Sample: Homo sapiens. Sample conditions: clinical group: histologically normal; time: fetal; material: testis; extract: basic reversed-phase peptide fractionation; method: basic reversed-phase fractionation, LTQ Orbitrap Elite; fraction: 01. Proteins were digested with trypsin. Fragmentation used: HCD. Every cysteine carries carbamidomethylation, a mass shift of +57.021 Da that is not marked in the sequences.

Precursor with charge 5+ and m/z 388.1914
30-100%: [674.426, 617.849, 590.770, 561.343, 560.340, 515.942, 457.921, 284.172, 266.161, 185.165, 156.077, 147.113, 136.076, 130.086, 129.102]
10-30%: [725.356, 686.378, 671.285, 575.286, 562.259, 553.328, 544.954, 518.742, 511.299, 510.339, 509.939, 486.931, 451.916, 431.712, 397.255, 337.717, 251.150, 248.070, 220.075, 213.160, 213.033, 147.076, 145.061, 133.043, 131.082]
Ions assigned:
y1+ +K	147.113
y2+ +H	284.172
y3+ +L	397.255
y4+ +L	510.339
y9++	553.328
y10++ +E	617.849
y11++ +H	686.378
y11+++	457.921
y12+++ +S	486.931
y13+++ +S	515.942
y14+++ +S	544.954
b2+ +SC	248.070
y1-H2O+	129.102
y1-NH3+	130.086
y2-H2O+	266.161
a2+	220.075
imm(C(cam))	133.043
Peptide matches:
  SCGSSSHENRPLDLLHK 99%
Modifications: only the fixed ones
Theoretical neutral mass: 1935.9221 Da
From protein: E3 ubiquitin-protein ligase HUWE1 (HUWE1, Q7Z6Z7)
Protein positions: 3258-3274
Organism: Homo sapiens
Neutral mass: 1935.921 Da
Residues the ladder does not order: S1-C2, N9-D13